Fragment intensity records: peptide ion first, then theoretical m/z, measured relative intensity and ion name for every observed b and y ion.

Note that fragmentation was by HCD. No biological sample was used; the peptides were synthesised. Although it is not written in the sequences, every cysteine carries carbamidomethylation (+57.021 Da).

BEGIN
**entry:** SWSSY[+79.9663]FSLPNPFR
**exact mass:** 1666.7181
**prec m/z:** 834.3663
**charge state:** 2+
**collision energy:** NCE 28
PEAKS
175.119 = 3 = y1;
274.119 = 32 = b2;
361.151 = 8 = b3;
419.240 = 17 = y3;
533.283 = 2 = y4;
630.336 = 100 = y5;
697.811 = 2 = y11^2+;
743.420 = 15 = y6;
830.452 = 27 = y7;
977.520 = 32 = y8;
1220.550 = 14 = y9;
1307.582 = 20 = y10;
1394.614 = 40 = y11
END

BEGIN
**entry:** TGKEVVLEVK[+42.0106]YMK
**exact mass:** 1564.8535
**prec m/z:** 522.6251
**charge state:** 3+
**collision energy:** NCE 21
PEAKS
147.113 = 23 = y1;
278.153 = 7 = y2;
306.165 = 11 = y4^2+;
307.679 = 23 = b6^2+;
355.699 = 27 = y5^2+;
364.221 = 30 = b7^2+;
420.220 = 10 = y6^2+;
428.742 = 47 = b8^2+;
441.217 = 27 = y3;
476.762 = 56 = y7^2+;
478.277 = 9 = b9^2+;
515.282 = 33 = b5;
526.296 = 3 = y8^2+;
563.329 = 11 = b10^2+;
611.322 = 56 = y4;
614.351 = 100 = b6;
644.861 = 17 = b11^2+;
704.399 = 7 = y11^2+;
710.391 = 89 = y5;
727.435 = 28 = b7;
732.910 = 2 = y12^2+;
839.433 = 99 = y6;
856.477 = 33 = b8;
952.517 = 44 = y7;
955.546 = 3 = b9
END

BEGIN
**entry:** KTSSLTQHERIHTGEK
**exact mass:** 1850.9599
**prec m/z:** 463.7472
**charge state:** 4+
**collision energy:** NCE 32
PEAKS
147.113 = 31 = y1;
230.150 = 5 = b2;
276.155 = 3 = y2;
333.177 = 16 = y3;
369.528 = 16 = y9^3+;
404.214 = 10 = b4;
420.738 = 8 = y7^2+;
434.225 = 32 = y4;
445.897 = 10 = y11^3+;
483.592 = 10 = y12^3+;
485.259 = 27 = y8^2+;
507.271 = 8 = b13^3+;
512.602 = 17 = y13^3+;
517.298 = 17 = b5;
526.278 = 3 = b14^3+;
541.613 = 31 = y14^3+;
553.789 = 83 = y9^2+;
569.292 = 16 = b15^3+;
571.283 = 10 = y5;
575.296 = 24 = y15^3+;
584.807 = 2 = b10^2+;
617.818 = 39 = y10^2+;
641.349 = 3 = b11^2+;
668.342 = 95 = y11^2+;
684.367 = 5 = y6;
724.884 = 57 = y12^2+;
746.404 = 5 = b7;
760.402 = 19 = b13^2+;
768.400 = 100 = y13^2+;
811.916 = 44 = y14^2+;
840.469 = 8 = y7;
969.511 = 6 = y8;
1106.570 = 6 = y9
END

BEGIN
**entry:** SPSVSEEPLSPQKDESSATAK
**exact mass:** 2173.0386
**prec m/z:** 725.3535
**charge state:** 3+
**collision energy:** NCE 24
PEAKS
185.092 = 12 = b2;
272.124 = 8 = b3;
371.193 = 12 = b4;
458.225 = 4 = b5;
581.291 = 12 = y11^2+;
624.807 = 4 = y12^2+;
716.310 = 12 = b7;
729.875 = 25 = y14^2+;
794.397 = 12 = y15^2+;
858.918 = 17 = y16^2+;
902.434 = 100 = y17^2+;
951.968 = 21 = y18^2+;
995.484 = 38 = y19^2+
END

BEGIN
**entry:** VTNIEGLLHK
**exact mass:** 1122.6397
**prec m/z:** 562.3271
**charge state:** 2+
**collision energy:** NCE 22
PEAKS
147.113 = 21 = y1;
201.123 = 54 = b2;
284.172 = 19 = y2;
315.166 = 31 = b3;
397.256 = 11 = y3;
405.248 = 1 = y7^2+;
428.250 = 30 = b4;
462.269 = 100 = y8^2+;
489.274 = 2 = b9^2+;
510.340 = 4 = y4;
512.793 = 95 = y9^2+;
557.293 = 19 = b5;
567.361 = 53 = y5;
614.314 = 2 = b6;
696.404 = 92 = y6;
727.398 = 8 = b7;
809.488 = 30 = y7;
840.483 = 6 = b8;
923.531 = 79 = y8;
977.541 = 18 = b9;
1024.579 = 12 = y9
END

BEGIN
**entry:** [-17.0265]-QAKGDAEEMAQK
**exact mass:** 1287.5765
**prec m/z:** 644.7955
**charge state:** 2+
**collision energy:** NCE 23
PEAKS
147.113 = 72 = y1;
275.171 = 32 = y2;
311.171 = 20 = b3;
346.208 = 35 = y3;
477.249 = 46 = y4;
483.220 = 91 = b5;
507.713 = 24 = b10^2+;
553.761 = 96 = y10^2+;
554.257 = 65 = b6;
606.292 = 69 = y5;
683.299 = 35 = b7;
735.334 = 54 = y6;
806.371 = 83 = y7;
812.342 = 40 = b8;
921.398 = 25 = y8;
943.383 = 54 = b9;
978.420 = 100 = y9;
1014.420 = 51 = b10;
1142.478 = 62 = b11
END

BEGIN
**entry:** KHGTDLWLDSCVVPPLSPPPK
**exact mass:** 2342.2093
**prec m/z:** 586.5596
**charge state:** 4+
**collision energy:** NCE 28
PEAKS
147.113 = 4 = y1;
244.166 = 3 = y2;
341.218 = 5 = y3;
368.224 = 7 = y7^2+;
416.750 = 85 = y8^2+;
419.714 = 5 = b7^2+;
438.271 = 22 = y4;
476.256 = 4 = b8^2+;
525.303 = 6 = y5;
533.769 = 9 = b9^2+;
539.257 = 3 = b5;
569.284 = 3 = b15^3+;
577.285 = 10 = b10^2+;
638.387 = 3 = y6;
652.341 = 4 = b6;
657.301 = 37 = b11^2+;
706.835 = 39 = b12^2+;
735.440 = 23 = y7;
756.369 = 14 = b13^2+;
832.493 = 100 = y8;
838.421 = 7 = b7;
931.561 = 4 = y9;
951.505 = 4 = b8;
1066.532 = 3 = b9;
1153.564 = 1 = b10
END

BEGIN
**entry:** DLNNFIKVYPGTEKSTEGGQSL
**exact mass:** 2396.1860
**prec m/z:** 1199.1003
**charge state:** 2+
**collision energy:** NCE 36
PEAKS
132.102 = 3 = y1;
219.134 = 3 = y2;
229.118 = 16 = b2;
343.161 = 18 = b3;
347.193 = 3 = y3;
457.204 = 45 = b4;
590.278 = 3 = y6;
604.273 = 100 = b5;
691.326 = 3 = y7;
717.357 = 19 = b6;
727.344 = 4 = y14^2+;
778.358 = 4 = y8;
810.425 = 2 = b14^2+;
845.452 = 6 = b7;
853.941 = 2 = b15^2+;
906.453 = 14 = y9;
944.520 = 39 = b8;
1035.495 = 4 = y10;
1107.583 = 19 = b9;
1136.543 = 3 = y11;
1193.564 = 5 = y12;
1290.617 = 35 = y13;
1453.681 = 7 = y14;
1552.749 = 2 = y15
END

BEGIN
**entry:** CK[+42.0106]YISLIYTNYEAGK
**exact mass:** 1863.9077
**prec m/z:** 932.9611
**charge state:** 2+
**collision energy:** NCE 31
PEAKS
147.113 = 3 = y1;
204.134 = 5 = y2;
275.171 = 13 = y3;
331.143 = 85 = b2;
404.214 = 11 = y4;
494.207 = 100 = b3;
567.277 = 13 = y5;
607.291 = 12 = b4;
681.320 = 14 = y6;
782.368 = 21 = y7;
945.431 = 41 = y8;
1058.515 = 31 = y9;
1171.599 = 19 = y10;
1258.631 = 55 = y11;
1371.715 = 21 = y12;
1534.779 = 23 = y13
END